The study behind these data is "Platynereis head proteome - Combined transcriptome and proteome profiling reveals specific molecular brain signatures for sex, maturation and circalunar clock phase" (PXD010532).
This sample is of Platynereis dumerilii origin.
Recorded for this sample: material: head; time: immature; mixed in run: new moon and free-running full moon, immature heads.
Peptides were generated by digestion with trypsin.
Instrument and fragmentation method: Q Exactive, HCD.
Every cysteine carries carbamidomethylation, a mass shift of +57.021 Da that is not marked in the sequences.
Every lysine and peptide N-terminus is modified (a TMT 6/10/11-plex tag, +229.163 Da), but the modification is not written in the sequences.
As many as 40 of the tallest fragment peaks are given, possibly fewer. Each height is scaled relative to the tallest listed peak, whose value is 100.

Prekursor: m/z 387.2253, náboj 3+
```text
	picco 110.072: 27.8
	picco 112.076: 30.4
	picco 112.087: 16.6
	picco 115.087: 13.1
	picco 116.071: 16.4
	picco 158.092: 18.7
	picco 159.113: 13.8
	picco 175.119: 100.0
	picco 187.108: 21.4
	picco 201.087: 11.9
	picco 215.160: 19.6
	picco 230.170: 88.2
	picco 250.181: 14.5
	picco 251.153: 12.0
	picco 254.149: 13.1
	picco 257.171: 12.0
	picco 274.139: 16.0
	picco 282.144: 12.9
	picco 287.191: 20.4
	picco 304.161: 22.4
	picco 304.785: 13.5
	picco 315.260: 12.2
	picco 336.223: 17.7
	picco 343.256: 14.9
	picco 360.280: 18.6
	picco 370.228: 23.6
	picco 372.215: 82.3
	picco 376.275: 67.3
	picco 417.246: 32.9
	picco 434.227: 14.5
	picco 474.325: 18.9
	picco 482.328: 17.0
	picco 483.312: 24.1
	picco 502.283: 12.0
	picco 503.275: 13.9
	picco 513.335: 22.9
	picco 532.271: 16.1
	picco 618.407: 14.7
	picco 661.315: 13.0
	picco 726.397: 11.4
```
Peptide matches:
1) LREDIER 99%
Elemental formula: C46[13C]4H87N14[15N]O16; Theoretical neutral mass: 1158.6560 Da; Error: -1.6 ppm; Backbone bonds with an ion: 6 of 6; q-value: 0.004; Measured neutral mass: 1158.654 Da
Annotation:
```text
	picco 110.072: 27.8 (unassigned)
	picco 112.076: 30.4 (unassigned)
	picco 112.087: 16.6 (imm. R-NH3)
	picco 115.087: 13.1 (unassigned)
	picco 116.071: 16.4 (unassigned)
	picco 158.092: 18.7 (y1-NH3)
	picco 159.113: 13.8 (unassigned)
	picco 175.119: 100.0 (y1)
	picco 187.108: 21.4 (unassigned)
	picco 201.087: 11.9 (unassigned)
	picco 215.160: 19.6 (unassigned)
	picco 230.170: 88.2 (intact tag)
	picco 250.181: 14.5 (b2^2)
	picco 251.153: 12.0 (unassigned)
	picco 254.149: 13.1 (unassigned)
	picco 257.171: 12.0 (unassigned)
	picco 274.139: 16.0 (unassigned)
	picco 282.144: 12.9 (unassigned)
	picco 287.191: 20.4 (unassigned)
	picco 304.161: 22.4 (y2)
	picco 304.785: 13.5 (unassigned)
	picco 315.260: 12.2 (a1)
	picco 336.223: 17.7 (unassigned)
	picco 343.256: 14.9 (b1)
	picco 360.280: 18.6 (unassigned)
	picco 370.228: 23.6 (unassigned)
	picco 372.215: 82.3 (b4^2)
	picco 376.275: 67.3 (unassigned)
	picco 417.246: 32.9 (y3)
	picco 434.227: 14.5 (unassigned)
	picco 474.325: 18.9 (unassigned)
	picco 482.328: 17.0 (b2-NH3)
	picco 483.312: 24.1 (unassigned)
	picco 502.283: 12.0 (unassigned)
	picco 503.275: 13.9 (unassigned)
	picco 513.335: 22.9 (unassigned)
	picco 532.271: 16.1 (y4)
	picco 618.407: 14.7 (unassigned)
	picco 661.315: 13.0 (y5)
	picco 726.397: 11.4 (b4-NH3)
```